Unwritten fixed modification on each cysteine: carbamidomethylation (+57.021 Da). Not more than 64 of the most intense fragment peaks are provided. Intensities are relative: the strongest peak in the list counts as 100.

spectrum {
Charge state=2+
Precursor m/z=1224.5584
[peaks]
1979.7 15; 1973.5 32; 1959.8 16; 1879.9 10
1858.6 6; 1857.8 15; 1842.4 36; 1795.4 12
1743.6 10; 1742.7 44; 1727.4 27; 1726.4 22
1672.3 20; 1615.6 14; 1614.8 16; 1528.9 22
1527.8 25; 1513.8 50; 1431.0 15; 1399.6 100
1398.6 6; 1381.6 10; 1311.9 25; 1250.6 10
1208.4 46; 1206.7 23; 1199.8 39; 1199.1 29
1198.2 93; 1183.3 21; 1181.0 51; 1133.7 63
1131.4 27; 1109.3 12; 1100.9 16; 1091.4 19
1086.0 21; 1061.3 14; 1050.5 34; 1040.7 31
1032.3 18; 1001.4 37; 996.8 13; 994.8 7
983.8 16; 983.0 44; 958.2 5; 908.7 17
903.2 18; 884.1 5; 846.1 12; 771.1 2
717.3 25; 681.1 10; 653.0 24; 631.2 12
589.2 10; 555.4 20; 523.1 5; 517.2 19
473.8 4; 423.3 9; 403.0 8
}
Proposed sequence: VSVM[Oxidation]GTDQSESINTSNETEYLK (prob. 0.99)
Calculated mass: 2447.1010 Da
Precursor error: +0.5 ppm
Matched intensity: 28%
Bonds covered: 8 of 21
Taxon: Homo sapiens
Precursor neutral mass: 2447.102 Da
Stretches of unproven order: V1-S2, V3-T6, S11-I12, N13-E19, Y20-K22
Annotation: 423.3 = y3, 903.2 = b9-H2O, 1032.3 = b10-H2O, 1050.5 = b10, 1109.3 = a11, 1131.4 = y20^2, 1198.2 = y10, 1199.1 = y10 13C, 1250.6 = b12, 1381.6 = y12-NH3, 1398.6 = y12, 1527.8 = y13, 1528.9 = y13 13C, 1614.8 = y14, 1742.7 = y15, 1743.6 = y15 13C, 1857.8 = y16

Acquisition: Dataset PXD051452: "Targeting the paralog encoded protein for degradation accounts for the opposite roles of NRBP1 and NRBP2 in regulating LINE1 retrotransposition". Sample from Homo sapiens. The sample: strain: MCF-7; material: cells; extract: immunoprecipitate, in-gel trypsin digest. Protein digestion was performed with trypsin. Fragment masses are of low resolution, good to about 0.5 m/z.